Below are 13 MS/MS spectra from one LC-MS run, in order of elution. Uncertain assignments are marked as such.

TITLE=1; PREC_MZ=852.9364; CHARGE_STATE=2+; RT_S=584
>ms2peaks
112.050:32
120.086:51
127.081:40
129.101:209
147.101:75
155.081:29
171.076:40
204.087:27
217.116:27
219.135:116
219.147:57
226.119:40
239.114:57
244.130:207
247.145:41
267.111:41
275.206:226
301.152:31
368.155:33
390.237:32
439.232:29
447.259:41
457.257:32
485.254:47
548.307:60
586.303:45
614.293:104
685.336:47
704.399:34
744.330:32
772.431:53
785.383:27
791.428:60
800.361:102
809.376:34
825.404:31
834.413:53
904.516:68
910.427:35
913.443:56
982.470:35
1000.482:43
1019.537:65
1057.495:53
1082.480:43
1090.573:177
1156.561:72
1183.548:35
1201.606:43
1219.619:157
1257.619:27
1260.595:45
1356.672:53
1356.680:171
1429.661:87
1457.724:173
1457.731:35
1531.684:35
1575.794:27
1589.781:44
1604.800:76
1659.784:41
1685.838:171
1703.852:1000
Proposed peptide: VFTHEADLSGVTGDKK picked at isotope +1 [99%]
PTMs: none
Elemental formula: C74H118N20O26
Monoisotopic mass: 1702.8526 Da
Intensity explained: 47%
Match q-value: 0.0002
Identified fragments: 275.21 (y2 +KK), 390.24 (y3 +D), 447.26 (y4 +G), 548.31 (y5 +T), 704.40 (y7 +GV), 791.43 (y8 +S), 904.52 (y9 +L), 1019.54 (y10 +D), 1090.57 (y11 +A), 1219.62 (y12 +E), 1356.67 (y13 +H), 1457.72 (y14 +T), 1604.80 (y15 +F), 247.15 (b2 +VF), 485.25 (b4 +TH), 614.29 (b5 +E), 685.34 (b6 +A), 800.36 (b7 +D), 913.44 (b8 +L), 1000.48 (b9 +S), 1057.50 (b10 +G), 1156.56 (b11 +V), 1257.62 (b12 +T), 1429.66 (b14 +GD), 1201.61 (y12-H2O), 982.47 (b9-H2O), 219.15 (a2), 457.26 (a4), 586.30 (a5), 226.12 (int SGV-H2O), 244.13 (int SGV), 301.15 (int GDK)

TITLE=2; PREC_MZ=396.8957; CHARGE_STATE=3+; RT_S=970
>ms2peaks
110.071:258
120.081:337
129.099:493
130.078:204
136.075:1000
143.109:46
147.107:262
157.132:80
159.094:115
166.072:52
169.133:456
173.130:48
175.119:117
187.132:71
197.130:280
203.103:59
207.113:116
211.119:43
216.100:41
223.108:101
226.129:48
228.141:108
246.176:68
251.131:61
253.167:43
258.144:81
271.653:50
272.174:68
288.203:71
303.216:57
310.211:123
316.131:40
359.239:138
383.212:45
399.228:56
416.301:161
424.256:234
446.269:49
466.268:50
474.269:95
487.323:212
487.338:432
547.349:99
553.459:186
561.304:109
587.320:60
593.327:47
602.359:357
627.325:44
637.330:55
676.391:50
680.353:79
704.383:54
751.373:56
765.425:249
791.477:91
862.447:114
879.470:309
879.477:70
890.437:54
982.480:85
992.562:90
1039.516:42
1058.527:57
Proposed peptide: PVLNYDALRK [99%]
PTMs: none
Elemental formula: C54H89N15O15
Monoisotopic mass: 1187.6663 Da
Intensity explained: 45%
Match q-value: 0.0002
Identified fragments: 303.22 (y2 +RK), 416.30 (y3 +L), 487.34 (y4 +A), 602.36 (y5 +D), 765.43 (y6 +Y), 383.21 (y6(2+)), 879.47 (y7 +N), 992.56 (y8 +L), 197.13 (b2 +PV), 310.21 (b3 +L), 424.26 (b4 +N), 587.32 (b5 +Y), 862.45 (y7-NH3), 169.13 (a2), 136.08 (imm Y)

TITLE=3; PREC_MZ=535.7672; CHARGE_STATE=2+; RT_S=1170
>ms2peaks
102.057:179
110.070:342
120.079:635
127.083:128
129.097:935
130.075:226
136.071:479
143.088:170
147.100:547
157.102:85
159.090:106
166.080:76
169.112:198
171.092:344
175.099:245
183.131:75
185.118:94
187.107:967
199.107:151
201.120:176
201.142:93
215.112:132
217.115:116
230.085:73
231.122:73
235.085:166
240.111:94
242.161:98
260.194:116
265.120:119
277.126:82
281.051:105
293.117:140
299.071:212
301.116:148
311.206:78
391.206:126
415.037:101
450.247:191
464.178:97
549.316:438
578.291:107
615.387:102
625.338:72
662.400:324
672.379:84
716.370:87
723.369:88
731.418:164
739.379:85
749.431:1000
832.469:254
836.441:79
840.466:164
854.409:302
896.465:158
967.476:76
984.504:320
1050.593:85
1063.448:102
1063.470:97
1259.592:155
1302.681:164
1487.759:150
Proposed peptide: SSM(+15.99)SLVRQF [99%]
PTMs: oxidation on M3
Elemental formula: C45H75N13O15S
Monoisotopic mass: 1069.5226 Da
Intensity explained: 24%
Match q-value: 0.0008
Identified fragments: 450.25 (y3 +RQF), 549.32 (y4 +V), 662.40 (y5 +L), 749.43 (y6 +S), 896.47 (y7 +M(+15.99)), 731.42 (y6-H2O), 832.47 (y7-CH4SO), 120.08 (imm F)

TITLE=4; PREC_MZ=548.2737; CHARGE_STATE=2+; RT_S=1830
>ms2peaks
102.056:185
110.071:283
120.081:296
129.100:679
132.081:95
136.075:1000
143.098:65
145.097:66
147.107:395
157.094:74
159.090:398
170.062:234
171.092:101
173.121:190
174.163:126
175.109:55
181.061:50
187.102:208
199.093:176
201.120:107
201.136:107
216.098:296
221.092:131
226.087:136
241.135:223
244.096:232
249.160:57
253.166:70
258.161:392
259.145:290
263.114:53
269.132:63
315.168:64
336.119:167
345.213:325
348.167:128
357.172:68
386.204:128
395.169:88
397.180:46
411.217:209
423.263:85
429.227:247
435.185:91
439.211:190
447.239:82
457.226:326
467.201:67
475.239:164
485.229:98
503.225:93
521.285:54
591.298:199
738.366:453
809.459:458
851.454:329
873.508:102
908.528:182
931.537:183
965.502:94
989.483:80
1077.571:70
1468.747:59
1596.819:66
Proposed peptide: NELFDESLK picked at isotope +1 [45%]
Identified fragments: 591.30 (y5), 738.37 (y6 +F), 851.45 (y7 +L), 244.10 (b2 +NE), 357.17 (b3 +L), 216.10 (a2), 102.06 (imm E), 120.08 (imm F)

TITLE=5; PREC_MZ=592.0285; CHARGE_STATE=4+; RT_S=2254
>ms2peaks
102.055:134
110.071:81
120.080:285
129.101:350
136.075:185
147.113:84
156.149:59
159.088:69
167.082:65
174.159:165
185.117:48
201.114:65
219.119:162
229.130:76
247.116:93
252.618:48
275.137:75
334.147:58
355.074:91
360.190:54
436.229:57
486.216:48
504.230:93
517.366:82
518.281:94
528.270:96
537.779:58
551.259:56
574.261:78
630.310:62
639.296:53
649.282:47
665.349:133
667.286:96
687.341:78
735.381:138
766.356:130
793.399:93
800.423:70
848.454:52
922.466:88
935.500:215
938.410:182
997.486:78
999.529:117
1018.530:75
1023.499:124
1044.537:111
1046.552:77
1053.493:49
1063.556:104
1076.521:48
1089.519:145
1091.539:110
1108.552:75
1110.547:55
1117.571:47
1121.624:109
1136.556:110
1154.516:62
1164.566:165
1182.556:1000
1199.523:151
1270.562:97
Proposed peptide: HHQTYVN(+0.98)GFNAATEQFEELK picked at isotope +1 [85%]
PTMs: deamidation on N7
Elemental formula: C105H150N28O35
Monoisotopic mass: 2363.0818 Da
Intensity explained: 37%
Identified fragments: 147.11 (y1 +K), 518.28 (y4 +EEL), 665.35 (y5 +F), 793.40 (y6 +Q), 922.47 (y7 +E), 1023.50 (y8 +T), 504.23 (b4), 252.62 (b4(2+)), 667.29 (b5 +Y), 334.15 (b5(2+)), 766.36 (b6 +V), 938.41 (b8 +N(+0.98)G), 1199.52 (b10 +FN), 1270.56 (b11 +A), 129.10 (y1-H2O), 1076.52 (y9-H2O), 486.22 (b4-H2O), 649.28 (b5-H2O), 639.30 (a5), 102.06 (imm E), 110.07 (imm H), 120.08 (imm F), 136.08 (imm Y)

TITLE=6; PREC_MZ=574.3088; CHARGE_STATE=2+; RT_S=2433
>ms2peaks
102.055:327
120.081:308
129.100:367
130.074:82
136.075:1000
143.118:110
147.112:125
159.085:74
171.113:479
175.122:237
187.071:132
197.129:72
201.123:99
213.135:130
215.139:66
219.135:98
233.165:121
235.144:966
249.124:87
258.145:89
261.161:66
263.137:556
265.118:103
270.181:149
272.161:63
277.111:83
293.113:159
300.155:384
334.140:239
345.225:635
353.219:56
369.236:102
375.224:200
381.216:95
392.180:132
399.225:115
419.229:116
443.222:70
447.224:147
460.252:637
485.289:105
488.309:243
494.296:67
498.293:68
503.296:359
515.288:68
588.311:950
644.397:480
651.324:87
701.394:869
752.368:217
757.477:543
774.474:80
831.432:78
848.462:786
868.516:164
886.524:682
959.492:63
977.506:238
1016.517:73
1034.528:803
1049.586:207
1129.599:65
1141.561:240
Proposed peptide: LGEFLQN(+0.98)GLR [99%]
PTMs: deamidation on N7
Elemental formula: C51H82N14O16
Monoisotopic mass: 1146.6033 Da
Intensity explained: 46%
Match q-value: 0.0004
Identified fragments: 345.23 (y3 +GLR), 460.25 (y4 +N(+0.98)), 588.31 (y5 +Q), 701.39 (y6 +L), 848.46 (y7 +F), 977.51 (y8 +E), 1034.53 (y9 +G), 171.11 (b2 +LG), 300.16 (b3 +E), 447.22 (b4 +F), 443.22 (y4-NH3), 831.43 (y7-NH3), 959.49 (y8-H2O), 1016.52 (y9-H2O), 143.12 (a2), 272.16 (a3), 419.23 (a4), 187.07 (int GE), 233.17 (int FL-CO), 261.16 (int FL), 334.14 (int GEF), 102.06 (imm E), 120.08 (imm F)

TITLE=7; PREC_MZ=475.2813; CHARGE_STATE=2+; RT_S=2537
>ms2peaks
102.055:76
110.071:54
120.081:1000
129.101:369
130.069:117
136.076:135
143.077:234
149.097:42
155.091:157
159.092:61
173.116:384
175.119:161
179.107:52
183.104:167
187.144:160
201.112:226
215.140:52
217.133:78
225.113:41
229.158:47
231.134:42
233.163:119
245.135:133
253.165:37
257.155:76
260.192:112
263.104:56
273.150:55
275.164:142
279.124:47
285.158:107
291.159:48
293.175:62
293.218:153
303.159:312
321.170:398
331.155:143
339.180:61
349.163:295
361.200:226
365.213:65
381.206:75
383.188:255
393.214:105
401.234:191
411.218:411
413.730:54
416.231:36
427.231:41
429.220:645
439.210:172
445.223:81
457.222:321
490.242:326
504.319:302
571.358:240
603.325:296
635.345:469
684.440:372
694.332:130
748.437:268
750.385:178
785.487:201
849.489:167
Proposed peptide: VTISM(+15.99)LLR picked at isotope +1 [40%]; else VTLSM(+15.99)ILR picked at isotope +1 [40%]
Leucine and isoleucine cannot be told apart here.
Identified fragments (top candidate): 175.12 (y1 +R), 635.35 (y5), 748.44 (y6 +I), 849.49 (y7 +T), 401.23 (b4), 571.36 (y5-CH4SO), 684.44 (y6-CH4SO), 785.49 (y7-CH4SO)

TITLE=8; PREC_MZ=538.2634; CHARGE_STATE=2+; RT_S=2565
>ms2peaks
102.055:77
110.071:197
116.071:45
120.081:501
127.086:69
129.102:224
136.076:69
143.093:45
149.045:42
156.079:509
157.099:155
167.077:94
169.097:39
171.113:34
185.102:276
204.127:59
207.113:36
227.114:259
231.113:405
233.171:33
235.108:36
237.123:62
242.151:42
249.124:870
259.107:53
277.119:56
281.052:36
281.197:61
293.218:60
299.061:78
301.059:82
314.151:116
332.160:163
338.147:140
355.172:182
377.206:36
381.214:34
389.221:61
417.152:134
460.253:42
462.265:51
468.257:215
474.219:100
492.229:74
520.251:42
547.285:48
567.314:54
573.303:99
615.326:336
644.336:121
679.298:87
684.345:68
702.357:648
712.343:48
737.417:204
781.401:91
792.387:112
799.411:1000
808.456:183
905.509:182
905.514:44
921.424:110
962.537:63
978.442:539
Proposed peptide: EFPSFIQAH [99%]
PTMs: none
Elemental formula: C51H70N12O14
Monoisotopic mass: 1074.5134 Da
Intensity explained: 58%
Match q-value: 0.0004
Identified fragments: 156.08 (y1 +H), 227.11 (y2 +A), 355.17 (y3 +Q), 468.26 (y4 +I), 615.33 (y5 +F), 702.36 (y6 +S), 799.41 (y7 +P), 277.12 (b2 +EF), 338.15 (y3-NH3), 684.35 (y6-H2O), 781.40 (y7-H2O), 259.11 (b2-H2O), 102.06 (a1), 249.12 (a2), 207.11 (int SF-CO), 235.11 (int SF), 242.15 (int IQ), 314.15 (int FPS-H2O), 332.16 (int FPS), 389.22 (int FIQ), 460.25 (int FIQA), 573.30 (int PSFIQ), 110.07 (imm H), 120.08 (imm F)

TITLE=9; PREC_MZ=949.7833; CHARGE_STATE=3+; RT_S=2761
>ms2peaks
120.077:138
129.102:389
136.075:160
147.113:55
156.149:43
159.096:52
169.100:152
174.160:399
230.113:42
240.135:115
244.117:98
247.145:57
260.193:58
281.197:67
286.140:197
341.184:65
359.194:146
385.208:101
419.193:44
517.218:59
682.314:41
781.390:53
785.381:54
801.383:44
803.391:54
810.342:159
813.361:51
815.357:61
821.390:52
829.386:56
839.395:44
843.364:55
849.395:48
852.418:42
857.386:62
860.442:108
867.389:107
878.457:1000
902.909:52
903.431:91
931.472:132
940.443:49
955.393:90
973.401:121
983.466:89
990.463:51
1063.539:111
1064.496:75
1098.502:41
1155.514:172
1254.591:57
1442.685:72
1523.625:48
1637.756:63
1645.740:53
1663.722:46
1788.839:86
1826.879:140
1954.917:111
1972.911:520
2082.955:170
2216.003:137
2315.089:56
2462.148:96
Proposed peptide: GDIVFVDQPAGTGFSTVGDSDYDKDLK picked at isotope +1 [99%]
PTMs: none
Elemental formula: C125H188N30O46
Monoisotopic mass: 2845.3294 Da
Intensity explained: 36%
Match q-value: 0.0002
Identified fragments: 147.11 (y1 +K), 260.19 (y2 +L), 983.47 (y8), 1098.50 (y9 +D), 1155.51 (y10 +G), 1254.59 (y11 +V), 1442.69 (y13 +ST), 902.91 (y17(2+)), 1972.91 (y19 +PA), 2216.00 (y21 +DQ), 2315.09 (y22 +V), 2462.15 (y23 +F), 286.14 (b3 +GDI), 385.21 (b4 +V), 129.10 (y1-H2O), 815.36 (y15-NH3(2+)), 1954.92 (y19-H2O), 2082.96 (y20-H2O), 230.11 (int AGT), 136.08 (imm Y)

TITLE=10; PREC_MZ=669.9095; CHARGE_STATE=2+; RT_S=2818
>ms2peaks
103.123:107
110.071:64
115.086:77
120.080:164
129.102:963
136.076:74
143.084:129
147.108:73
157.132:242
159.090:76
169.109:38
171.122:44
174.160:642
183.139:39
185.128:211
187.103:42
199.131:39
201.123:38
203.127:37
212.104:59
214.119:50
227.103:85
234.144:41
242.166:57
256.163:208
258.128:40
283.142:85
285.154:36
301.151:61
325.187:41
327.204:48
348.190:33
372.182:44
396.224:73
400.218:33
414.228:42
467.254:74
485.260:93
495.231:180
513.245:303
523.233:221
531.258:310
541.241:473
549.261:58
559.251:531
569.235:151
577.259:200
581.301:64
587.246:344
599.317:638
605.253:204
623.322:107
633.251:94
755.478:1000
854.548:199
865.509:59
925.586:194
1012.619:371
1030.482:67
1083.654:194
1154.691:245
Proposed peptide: AIAASAVPSLVLAR [90%]
PTMs: none
Elemental formula: C60H107N17O17
Monoisotopic mass: 1337.8031 Da
Intensity explained: 29%
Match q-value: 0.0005
Identified fragments: 755.48 (y7), 854.55 (y8 +V), 925.59 (y9 +A), 1012.62 (y10 +S), 1083.65 (y11 +A), 1154.69 (y12 +A), 185.13 (b2 +AI), 256.16 (b3 +A), 327.20 (b4 +A), 396.22 (b5-H2O), 157.13 (a2), 301.15 (int AASA)

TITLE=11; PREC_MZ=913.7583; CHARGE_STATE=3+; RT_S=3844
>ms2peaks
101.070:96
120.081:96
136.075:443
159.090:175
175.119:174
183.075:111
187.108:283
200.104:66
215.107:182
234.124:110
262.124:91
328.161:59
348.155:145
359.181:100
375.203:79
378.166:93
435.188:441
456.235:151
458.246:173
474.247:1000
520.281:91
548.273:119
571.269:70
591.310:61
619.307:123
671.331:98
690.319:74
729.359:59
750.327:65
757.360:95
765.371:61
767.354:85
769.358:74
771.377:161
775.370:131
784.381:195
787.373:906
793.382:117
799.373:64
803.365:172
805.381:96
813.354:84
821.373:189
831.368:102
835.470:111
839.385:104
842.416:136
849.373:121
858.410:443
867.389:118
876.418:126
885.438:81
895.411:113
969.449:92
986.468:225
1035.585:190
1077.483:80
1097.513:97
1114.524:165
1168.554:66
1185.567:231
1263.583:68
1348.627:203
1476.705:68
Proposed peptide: DVYGIAWASNWQYAQQAPTDP(+15.99)WR [50%]; else DVYGIAWASNWQYAQQAPTDPW(+15.99)R [25%]
These differ only in where the modification sits.
Identified fragments (top candidate): 175.12 (y1 +R), 474.25 (y3 +P(+15.99)W), 690.32 (y5 +TD), 787.37 (y6 +P), 858.41 (y7 +A), 986.47 (y8 +Q), 1114.52 (y9 +Q), 1185.57 (y10 +A), 1348.63 (y11 +Y), 378.17 (b3 +DVY), 435.19 (b4 +G), 548.27 (b5 +I), 619.31 (b6 +A), 805.38 (b7 +W), 876.42 (b8 +A), 1263.58 (b11 +SNW), 456.24 (y3-H2O), 571.27 (y4-H2O), 769.36 (y6-H2O), 969.45 (y8-NH3), 1097.51 (y9-NH3), 187.11 (a2), 591.31 (a6), 200.10 (int AQ), 328.16 (int AQQ), 101.07 (imm Q), 136.08 (imm Y), 159.09 (imm W)

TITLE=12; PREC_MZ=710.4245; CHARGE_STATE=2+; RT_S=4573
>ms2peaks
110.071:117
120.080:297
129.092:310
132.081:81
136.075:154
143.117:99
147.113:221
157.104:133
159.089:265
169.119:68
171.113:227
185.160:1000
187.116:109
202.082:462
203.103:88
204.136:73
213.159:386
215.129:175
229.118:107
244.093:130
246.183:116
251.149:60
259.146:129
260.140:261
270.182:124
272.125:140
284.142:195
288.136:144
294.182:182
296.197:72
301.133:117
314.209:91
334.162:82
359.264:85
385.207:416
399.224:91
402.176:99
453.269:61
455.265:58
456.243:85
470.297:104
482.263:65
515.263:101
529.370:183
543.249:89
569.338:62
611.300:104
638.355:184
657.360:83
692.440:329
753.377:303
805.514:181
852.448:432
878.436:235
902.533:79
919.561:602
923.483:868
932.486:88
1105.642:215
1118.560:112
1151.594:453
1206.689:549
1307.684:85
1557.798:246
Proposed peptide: VITWNLYGLLVK picked at isotope +1 [99%]
PTMs: none
Elemental formula: C70H111N15O16
Monoisotopic mass: 1417.8333 Da
Intensity explained: 29%
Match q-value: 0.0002
Identified fragments: 147.11 (y1 +K), 246.18 (y2 +V), 359.26 (y3 +L), 529.37 (y5 +GL), 692.44 (y6 +Y), 805.51 (y7 +L), 919.56 (y8 +N), 1105.64 (y9 +W), 1206.69 (y10 +T), 213.16 (b2 +VI), 314.21 (b3 +T), 902.53 (y8-NH3), 296.20 (b3-H2O), 402.18 (int TWN), 515.26 (int ITWN), 136.08 (imm Y), 159.09 (imm W)

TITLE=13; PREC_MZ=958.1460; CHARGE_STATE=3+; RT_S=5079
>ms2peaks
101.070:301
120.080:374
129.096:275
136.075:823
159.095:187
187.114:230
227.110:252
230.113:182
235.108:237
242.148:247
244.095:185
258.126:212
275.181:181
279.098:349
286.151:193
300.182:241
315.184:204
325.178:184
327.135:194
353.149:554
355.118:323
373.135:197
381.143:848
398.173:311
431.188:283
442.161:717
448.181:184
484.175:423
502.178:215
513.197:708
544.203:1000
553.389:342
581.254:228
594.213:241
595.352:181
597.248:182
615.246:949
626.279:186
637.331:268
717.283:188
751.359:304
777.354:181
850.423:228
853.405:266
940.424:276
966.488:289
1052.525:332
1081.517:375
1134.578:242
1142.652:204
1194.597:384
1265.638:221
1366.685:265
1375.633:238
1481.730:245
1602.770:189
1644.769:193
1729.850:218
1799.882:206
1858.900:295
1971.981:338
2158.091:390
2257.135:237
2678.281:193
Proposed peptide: EDQELVSVLLTYDTALDLSDDFNKK picked at isotope +1 [99%]
PTMs: none
Elemental formula: C126H199N29O47
Monoisotopic mass: 2870.4073 Da
Intensity explained: 26%
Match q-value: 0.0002
Identified fragments: 853.41 (y7), 966.49 (y8 +L), 1081.52 (y9 +D), 1194.60 (y10 +L), 1265.64 (y11 +A), 1366.69 (y12 +T), 1644.77 (y14 +YD), 1858.90 (y16 +LT), 1971.98 (y17 +L), 2158.09 (y19 +SV), 373.14 (b3 +EDQ), 502.18 (b4 +E), 597.25 (b5-H2O), 101.07 (imm Q), 120.08 (imm F), 136.08 (imm Y)

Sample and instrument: Peptides were generated by digestion with trypsin.